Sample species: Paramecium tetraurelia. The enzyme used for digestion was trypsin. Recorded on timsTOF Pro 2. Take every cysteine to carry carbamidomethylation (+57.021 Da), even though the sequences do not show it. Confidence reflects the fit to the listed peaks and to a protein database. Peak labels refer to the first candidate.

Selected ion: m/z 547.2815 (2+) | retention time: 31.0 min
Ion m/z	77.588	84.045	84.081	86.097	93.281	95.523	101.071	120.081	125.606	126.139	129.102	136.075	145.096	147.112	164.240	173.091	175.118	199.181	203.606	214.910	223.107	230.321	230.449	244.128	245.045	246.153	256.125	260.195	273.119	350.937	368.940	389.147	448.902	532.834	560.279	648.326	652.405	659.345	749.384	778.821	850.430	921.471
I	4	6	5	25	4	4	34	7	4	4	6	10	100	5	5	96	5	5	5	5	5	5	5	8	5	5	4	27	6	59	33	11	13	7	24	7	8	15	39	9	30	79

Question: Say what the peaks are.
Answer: 84.081 imm. K-NH3 | 86.097 imm. L/I | 129.102 y1-H2O | 145.096 a2 | 147.112 y1 | 173.091 b2 | 244.128 b3 | 260.195 y2 | 389.147 internal-CLD | 749.384 y6 | 850.430 y7 | 921.471 y8

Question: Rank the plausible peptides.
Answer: TAATTCLDLK
Confidence: 0.99

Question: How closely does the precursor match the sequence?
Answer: The expected m/z is 547.2815, making the error -0.1 ppm.